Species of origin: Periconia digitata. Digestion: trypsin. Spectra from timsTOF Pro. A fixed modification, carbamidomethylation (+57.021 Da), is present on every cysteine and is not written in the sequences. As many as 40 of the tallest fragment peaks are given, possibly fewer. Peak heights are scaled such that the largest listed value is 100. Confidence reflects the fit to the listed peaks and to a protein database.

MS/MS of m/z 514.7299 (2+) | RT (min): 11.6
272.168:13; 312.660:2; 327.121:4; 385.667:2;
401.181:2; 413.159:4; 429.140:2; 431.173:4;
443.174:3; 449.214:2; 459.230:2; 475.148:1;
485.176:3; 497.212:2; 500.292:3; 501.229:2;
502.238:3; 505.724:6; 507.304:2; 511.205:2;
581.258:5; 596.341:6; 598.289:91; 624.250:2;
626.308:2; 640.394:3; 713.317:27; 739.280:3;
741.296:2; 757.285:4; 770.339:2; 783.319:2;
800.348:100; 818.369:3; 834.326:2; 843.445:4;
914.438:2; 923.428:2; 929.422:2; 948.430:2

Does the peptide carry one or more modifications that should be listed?
No.

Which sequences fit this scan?
DLSDPNDPR
Confidence in the match: 99%

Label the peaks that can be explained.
{"800.348": "y7+", "598.289": "y5+", "713.317": "y6+", "272.168": "y2+", "505.724": "precursor-H2O++", "581.258": "y5-NH3+", "413.159": "b4-H2O+", "431.173": "b4+", "757.285": "b7+", "739.280": "b7-H2O+", "624.250": "b6-H2O+", "783.319": "y7-NH3+", "501.229": "y4+"}

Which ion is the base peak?
m/z 800.348 is due to y7+, that is, the last 7 residues (SDPNDPR), charge 1+.

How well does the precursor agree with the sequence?
Theoretical m/z = 514.7358, thus error = -11.5 ppm.

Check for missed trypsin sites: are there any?
There are none.

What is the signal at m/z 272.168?
It is y2+ at m/z 272.168: the last 2 residues (PR), charge 1+.